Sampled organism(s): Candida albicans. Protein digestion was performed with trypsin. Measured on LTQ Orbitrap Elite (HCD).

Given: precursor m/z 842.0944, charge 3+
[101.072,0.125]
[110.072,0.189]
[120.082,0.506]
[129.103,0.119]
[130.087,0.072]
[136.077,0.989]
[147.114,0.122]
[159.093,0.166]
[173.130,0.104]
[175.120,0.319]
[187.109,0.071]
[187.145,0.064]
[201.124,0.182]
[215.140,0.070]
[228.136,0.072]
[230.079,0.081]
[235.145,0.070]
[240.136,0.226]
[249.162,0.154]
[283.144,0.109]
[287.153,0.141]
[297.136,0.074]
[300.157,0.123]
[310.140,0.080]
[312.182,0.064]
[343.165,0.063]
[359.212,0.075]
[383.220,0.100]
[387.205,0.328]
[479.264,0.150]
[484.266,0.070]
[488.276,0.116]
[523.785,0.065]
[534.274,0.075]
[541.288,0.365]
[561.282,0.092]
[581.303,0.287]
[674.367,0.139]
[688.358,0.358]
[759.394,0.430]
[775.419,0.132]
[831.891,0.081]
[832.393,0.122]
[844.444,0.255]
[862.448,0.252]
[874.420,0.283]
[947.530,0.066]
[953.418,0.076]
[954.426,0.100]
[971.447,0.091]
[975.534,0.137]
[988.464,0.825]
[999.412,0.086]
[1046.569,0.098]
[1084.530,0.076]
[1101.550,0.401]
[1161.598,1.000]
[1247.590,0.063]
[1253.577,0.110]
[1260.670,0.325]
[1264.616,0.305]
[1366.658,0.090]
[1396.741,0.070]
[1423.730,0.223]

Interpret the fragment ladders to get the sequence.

Precursor record: m/z 842.0944 | charge 3+ | neutral mass 2523.261 Da.

y ions in order from the C-terminus, measured from water plus a proton (19.018):
y1 175.120: +156.102 = R
y2 312.182: +137.062 = H
y3 383.220: +71.038 = A
y4 484.266: +101.046 = T
y5 541.288: +57.022 = G
y6 688.358: +147.070 = F
y7 759.394: +71.036 = A
y8 874.420: +115.026 = D
y9 988.464: +114.044 = N
y10 1101.550: +113.086 = L/I
y11 1264.616: +163.066 = Y
Intact peptide (MH+) less the final y ion: 1259.65 = an open gap

Start at 1.007 (a proton) and follow the b series from the N-terminus:
b 561.282: +560.275 = an open gap
b 674.367: +113.085 = L/I
b 775.419: +101.052 = T
b 862.448: +87.029 = S
b 975.534: +113.086 = L/I
b 1046.569: +71.035 = A
b 1161.598: +115.029 = D
b 1260.670: +99.072 = V
b 1423.730: +163.060 = Y

That gives [560.275]LTSLADVYLNDAFGTAHR; these steps do not settle the rest. Mass does not tell L from I, so L stands for either.

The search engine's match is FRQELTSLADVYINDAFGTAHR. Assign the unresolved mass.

- FRQE: calculated 560.271, observed 560.275
The peptide's calculated mass is 2523.251 Da.

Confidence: near certain
Fragment annotation: 175.12 [y1+] | 312.18 [y2+] | 383.22 [y3+] | 484.27 [y4+] | 541.29 [y5+] | 688.36 [y6+] | 759.39 [y7+] | 874.42 [y8+] | 988.46 [y9+] | 1101.55 [y10+] | 1264.62 [y11+] | 561.28 [b4+] | 674.37 [b5+] | 775.42 [b6+] | 862.45 [b7+] | 975.53 [b8+] | 1046.57 [b9+] | 523.79 [b9++] | 1161.60 [b10+] | 581.30 [b10++] | 1260.67 [b11+] | 1423.73 [b12+] | 971.45 [y9-NH3+] | 1084.53 [y10-NH3+] | 1247.59 [y11-NH3+] | 287.15 [b2-NH3+] | 844.44 [b7-H2O+] | 479.26 [b8-H2O++] | 173.13 [internal SL-CO] | 187.15 [internal LT-CO] | 201.12 [internal SL] | 215.14 [internal LT] | 228.14 [internal IN] | 230.08 [internal ND] | 300.16 [internal LAD] | 343.17 [internal IND] | 101.07 [imm. Q] | 110.07 [imm. H] | 120.08 [imm. F] | 136.08 [imm. Y]